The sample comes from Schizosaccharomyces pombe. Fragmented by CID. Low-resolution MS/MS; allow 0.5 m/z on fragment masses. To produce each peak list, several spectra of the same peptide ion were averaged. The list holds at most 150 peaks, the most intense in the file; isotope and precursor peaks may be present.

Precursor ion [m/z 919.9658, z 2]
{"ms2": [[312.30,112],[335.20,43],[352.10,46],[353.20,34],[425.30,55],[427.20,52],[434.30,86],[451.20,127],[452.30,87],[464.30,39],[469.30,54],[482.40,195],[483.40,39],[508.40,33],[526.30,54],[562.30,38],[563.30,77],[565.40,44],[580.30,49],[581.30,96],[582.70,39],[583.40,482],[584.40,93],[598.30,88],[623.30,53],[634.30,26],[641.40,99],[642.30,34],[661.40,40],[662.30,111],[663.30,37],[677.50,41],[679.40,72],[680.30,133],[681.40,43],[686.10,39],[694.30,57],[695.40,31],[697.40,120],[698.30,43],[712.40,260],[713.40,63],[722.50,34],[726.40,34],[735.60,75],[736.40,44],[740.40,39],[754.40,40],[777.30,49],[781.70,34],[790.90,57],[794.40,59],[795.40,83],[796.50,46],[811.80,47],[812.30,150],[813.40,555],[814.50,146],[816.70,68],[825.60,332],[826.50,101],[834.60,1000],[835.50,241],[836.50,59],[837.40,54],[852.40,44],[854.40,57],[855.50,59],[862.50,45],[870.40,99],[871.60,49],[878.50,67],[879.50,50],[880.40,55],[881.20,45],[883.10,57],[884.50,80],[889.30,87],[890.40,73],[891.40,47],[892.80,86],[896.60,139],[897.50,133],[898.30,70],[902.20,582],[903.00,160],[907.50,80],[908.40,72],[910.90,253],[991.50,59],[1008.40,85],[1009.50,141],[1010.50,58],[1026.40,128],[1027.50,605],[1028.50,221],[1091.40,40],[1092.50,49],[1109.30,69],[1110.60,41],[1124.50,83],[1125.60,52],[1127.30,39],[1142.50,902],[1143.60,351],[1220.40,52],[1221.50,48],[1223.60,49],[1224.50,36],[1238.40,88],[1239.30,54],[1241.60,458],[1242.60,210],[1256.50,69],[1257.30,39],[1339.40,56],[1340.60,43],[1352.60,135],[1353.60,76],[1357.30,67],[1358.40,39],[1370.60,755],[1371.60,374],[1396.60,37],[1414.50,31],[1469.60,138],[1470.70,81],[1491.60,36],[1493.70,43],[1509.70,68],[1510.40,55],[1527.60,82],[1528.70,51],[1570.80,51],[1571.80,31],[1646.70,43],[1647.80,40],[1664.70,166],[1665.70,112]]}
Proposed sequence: GNPTVEVDLTTETGIHR (0.99)
PTMs: none | Molecular formula: C77H127N23O29 | Calculated mass: 1837.9170 Da | Matched intensity: 65% | Organism: Schizosaccharomyces pombe | Residues the ladder does not order: G1-N2, L9-T10
Peak identities: 312.30 -> y2, 352.10 -> b4-H2O, 425.30 -> y3, 451.20 -> b5-H2O, 464.30 -> y4-H2O, 469.30 -> b5, 482.40 -> y4, 483.40 -> y4 13C, 580.30 -> b6-H2O, 581.30 -> b6-NH3, 583.40 -> y5, 584.40 -> y5 13C, 598.30 -> b6, 680.30 -> b7-NH3, 681.40 -> b7-NH3 13C, 694.30 -> y6-H2O, 695.40 -> y6-H2O 13C, 697.40 -> b7, 698.30 -> b7 13C, 712.40 -> y6, 713.40 -> y6 13C, 794.40 -> b8-H2O, 795.40 -> y7-H2O or b8-NH3, 812.30 -> b8, 813.40 -> y7, 814.50 -> y7 13C, 825.60 -> y15-H2O++, 834.60 -> y15++, 907.50 -> b9-H2O, 910.90 -> precursor-H2O++, 1008.40 -> b10-H2O, 1009.50 -> y9-H2O or b10-NH3, 1026.40 -> b10, 1027.50 -> y9, 1028.50 -> y9 13C, 1124.50 -> y10-H2O, 1142.50 -> y10, 1143.60 -> y10 13C, 1223.60 -> y11-H2O, 1241.60 -> y11, 1242.60 -> y11 13C, 1256.50 -> b12, 1257.30 -> b12 13C, 1352.60 -> y12-H2O, 1370.60 -> y12, 1371.60 -> y12 13C, 1396.60 -> b14-H2O, 1469.60 -> y13, 1470.70 -> y13 13C, 1509.70 -> b15-H2O, 1527.60 -> b15, 1528.70 -> b15 13C, 1570.80 -> y14, 1571.80 -> y14 13C, 1646.70 -> b16-H2O, 1664.70 -> b16, 1665.70 -> b16 13C